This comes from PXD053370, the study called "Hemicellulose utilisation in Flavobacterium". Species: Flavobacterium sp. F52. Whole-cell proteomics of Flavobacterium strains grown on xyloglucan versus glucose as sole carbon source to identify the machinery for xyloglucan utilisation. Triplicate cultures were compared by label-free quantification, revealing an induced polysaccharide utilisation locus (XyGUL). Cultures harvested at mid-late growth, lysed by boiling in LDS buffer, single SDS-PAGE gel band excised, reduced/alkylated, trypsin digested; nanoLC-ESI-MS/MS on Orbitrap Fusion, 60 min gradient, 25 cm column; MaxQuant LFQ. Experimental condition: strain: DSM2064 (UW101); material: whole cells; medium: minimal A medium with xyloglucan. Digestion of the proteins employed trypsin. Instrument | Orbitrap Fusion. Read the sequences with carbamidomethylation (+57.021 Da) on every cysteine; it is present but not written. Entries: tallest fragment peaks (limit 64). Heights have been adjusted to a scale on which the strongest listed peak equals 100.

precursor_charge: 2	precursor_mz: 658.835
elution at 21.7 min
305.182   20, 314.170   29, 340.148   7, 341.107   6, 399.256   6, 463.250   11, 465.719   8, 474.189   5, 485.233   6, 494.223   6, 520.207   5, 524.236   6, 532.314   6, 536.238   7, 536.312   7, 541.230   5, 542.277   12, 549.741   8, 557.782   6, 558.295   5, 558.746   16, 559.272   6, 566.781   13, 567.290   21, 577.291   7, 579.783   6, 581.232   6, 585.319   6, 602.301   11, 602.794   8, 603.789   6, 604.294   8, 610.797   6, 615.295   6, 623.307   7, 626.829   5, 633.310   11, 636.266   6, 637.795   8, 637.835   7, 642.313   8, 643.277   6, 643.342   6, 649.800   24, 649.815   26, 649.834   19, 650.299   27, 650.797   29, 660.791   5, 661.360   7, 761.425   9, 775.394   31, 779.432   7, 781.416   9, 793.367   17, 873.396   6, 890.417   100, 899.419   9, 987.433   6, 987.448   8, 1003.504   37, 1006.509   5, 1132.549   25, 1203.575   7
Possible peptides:
* LAELDDQNISAK: 0.99
Monoisotopic mass: 1315.6620 Da | Share of listed intensity explained: 43% | Order taken from the database: D6-Q7, S10-K12
Fragment assignments:
- y(3), 305.182
- y(5), 532.314
- y(7), 775.394
- y(8), 890.417
- y(9), 1003.504
- y(10), 1132.549
- y(10)++, 566.781
- y(11), 1203.575
- y(11)++, 602.301
- b(3), 314.170
- b(5), 542.277
- b(8), 899.419
- y(6)-NH3, 643.342
- y(8)-NH3, 873.396
- y(10)-H2O++, 557.782
- prec-H2O++, 649.834